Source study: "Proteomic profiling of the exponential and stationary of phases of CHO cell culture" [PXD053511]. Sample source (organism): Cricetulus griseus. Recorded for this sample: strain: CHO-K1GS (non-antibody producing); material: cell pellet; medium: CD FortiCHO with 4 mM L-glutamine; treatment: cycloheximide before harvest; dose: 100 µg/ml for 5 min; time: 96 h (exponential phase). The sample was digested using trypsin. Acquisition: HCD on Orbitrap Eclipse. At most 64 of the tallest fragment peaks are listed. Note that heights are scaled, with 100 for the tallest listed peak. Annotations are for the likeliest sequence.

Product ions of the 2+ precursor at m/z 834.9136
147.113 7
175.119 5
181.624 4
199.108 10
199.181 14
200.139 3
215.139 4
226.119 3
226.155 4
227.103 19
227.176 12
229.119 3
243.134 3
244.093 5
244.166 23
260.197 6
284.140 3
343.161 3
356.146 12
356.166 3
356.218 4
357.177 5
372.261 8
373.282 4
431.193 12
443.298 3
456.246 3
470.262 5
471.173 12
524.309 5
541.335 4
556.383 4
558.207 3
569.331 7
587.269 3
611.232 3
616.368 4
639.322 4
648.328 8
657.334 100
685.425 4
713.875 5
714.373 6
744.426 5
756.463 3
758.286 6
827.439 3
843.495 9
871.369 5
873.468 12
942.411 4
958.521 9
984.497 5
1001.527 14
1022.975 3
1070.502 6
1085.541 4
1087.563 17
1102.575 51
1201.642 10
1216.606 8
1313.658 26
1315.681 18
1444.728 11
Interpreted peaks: 147.11 is y1+, 244.17 is y2+, 372.26 is y3+, 443.30 is y4+, 556.38 is y5+, 685.43 is y6+, 756.46 is y7+, 843.50 is y8+, 958.52 is y9+, 1087.56 is y10+, 1216.61 is y11+, 1313.66 is y12+, 657.33 is y12++, 713.88 is y13++, 356.17 is b3+, 226.16 is y2-H2O+, 648.33 is y12-H2O++, 199.11 is int. PE-CO, 200.14 is int. AK, 215.14 is int. EL-CO, 227.10 is int. PE, 243.13 is int. EL, 356.15 is int. PEE, 471.17 is int. PEED, 558.21 is int. PEEDS, 714.37 is y13++ isotope
ID: C[Pyro-carbamidomethyl]VLPEEDSAELAKPK 0.75
Precursor neutral mass: 1667.813 Da